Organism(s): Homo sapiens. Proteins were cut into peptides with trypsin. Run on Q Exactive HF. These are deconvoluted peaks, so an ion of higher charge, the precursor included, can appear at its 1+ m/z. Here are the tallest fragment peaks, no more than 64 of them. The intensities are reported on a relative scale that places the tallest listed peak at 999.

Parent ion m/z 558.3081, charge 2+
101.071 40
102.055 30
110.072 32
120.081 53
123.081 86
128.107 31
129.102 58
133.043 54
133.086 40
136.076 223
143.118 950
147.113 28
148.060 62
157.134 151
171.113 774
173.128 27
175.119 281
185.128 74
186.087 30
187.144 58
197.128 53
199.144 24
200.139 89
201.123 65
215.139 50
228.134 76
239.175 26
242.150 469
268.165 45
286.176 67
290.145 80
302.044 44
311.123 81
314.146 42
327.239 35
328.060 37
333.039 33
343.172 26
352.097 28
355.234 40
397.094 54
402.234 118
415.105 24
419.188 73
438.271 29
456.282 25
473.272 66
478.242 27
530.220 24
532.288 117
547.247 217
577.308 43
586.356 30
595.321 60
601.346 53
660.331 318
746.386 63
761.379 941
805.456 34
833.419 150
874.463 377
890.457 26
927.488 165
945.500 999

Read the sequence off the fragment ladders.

Neutral precursor mass: 1114.602 Da, from m/z 558.3081 at charge 2+.

y-ion ladder, read starting at the C-terminus, from H2O plus a proton (19.018):
y1 175.119: +156.101 = R
y2 290.145: +115.026 = D
y3 419.188: +129.043 = E
y4 547.247: +128.059 = Q
y5 660.331: +113.084 = L/I
y6 761.379: +101.048 = T
y7 874.463: +113.084 = L/I
y8 945.500: +71.037 = A
Subtract the last y ion from the whole peptide (MH+): 170.11 = perhaps A + V, or G + L/I (order unknown)

The b ladder begins at 1.007 (a proton) and is read from the N-terminus:
b2 171.113: +170.106 = perhaps A + V, or G + L/I (order unknown)
b3 242.150: +71.037 = A
b4 355.234: +113.084 = L/I
b5 456.282: +101.048 = T

Together the steps give [170.106 Da]ALTLQEDR, with each open stretch written as its mass. L is written for L/I.

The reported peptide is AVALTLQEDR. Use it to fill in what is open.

170.106: AV, 170.106 by calculation
Calculated mass 1114.598 Da; observed 1114.602 Da.

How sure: 99%
Explained peaks:
  175.12 y1
  290.15 y2
  419.19 y3
  547.25 y4
  660.33 y5
  761.38 y6
  874.46 y7
  945.50 y8
  171.11 b2
  242.15 b3
  355.23 b4
  456.28 b5
  530.22 y4-NH3
  927.49 y8-H2O
  438.27 b5-H2O
  143.12 a2
  327.24 a4
  157.13 int. AL-CO
  185.13 int. AL
  187.14 int. LT-CO
  197.13 int. LT-H2O
  215.14 int. LT
  268.17 int. ALT-H2O
  286.18 int. ALT
  101.07 imm. Q
  102.06 imm. E